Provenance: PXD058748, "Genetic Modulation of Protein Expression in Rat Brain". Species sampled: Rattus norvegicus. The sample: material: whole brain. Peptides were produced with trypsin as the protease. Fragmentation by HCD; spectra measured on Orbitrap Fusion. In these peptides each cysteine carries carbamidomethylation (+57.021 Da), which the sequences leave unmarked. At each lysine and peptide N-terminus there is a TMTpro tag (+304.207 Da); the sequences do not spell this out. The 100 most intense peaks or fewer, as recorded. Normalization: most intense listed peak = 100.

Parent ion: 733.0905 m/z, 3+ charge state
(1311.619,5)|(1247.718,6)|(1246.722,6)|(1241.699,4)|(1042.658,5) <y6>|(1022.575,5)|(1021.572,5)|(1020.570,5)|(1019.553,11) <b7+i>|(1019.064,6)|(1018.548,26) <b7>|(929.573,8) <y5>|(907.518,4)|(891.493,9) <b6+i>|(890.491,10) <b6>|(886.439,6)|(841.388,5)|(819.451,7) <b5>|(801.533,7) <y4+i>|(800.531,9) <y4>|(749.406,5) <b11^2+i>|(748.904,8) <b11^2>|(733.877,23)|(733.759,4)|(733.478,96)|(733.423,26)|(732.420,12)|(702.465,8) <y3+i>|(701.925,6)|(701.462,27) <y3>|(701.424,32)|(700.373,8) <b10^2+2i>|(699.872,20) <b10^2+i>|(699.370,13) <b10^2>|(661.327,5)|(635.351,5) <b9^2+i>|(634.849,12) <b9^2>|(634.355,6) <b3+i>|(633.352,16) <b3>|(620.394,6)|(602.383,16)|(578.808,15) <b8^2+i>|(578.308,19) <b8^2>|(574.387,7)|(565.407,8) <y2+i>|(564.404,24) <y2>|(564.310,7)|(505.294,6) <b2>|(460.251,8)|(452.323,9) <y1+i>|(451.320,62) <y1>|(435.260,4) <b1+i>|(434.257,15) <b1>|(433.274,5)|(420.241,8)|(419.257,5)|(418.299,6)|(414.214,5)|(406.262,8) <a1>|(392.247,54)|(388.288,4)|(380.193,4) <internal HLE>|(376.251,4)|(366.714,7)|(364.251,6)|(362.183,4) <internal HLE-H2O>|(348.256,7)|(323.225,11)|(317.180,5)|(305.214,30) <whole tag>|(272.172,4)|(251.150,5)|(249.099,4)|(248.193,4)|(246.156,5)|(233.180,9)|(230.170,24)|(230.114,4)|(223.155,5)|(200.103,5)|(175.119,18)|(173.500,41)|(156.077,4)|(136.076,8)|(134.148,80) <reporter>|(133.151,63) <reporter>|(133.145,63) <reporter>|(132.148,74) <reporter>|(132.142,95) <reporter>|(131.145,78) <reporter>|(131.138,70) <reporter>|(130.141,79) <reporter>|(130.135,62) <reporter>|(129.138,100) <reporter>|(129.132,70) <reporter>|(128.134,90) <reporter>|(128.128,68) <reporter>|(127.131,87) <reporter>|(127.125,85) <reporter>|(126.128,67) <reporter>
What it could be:
  EAQVSAQHLEVHLK, probability 0.99
Elemental formula: C85[13C]14H163N23[15N]4O28; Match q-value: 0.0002; Source protein: Citron rho-interacting kinase (Cit, E9PSL7); Neutral mass: 2196.250 Da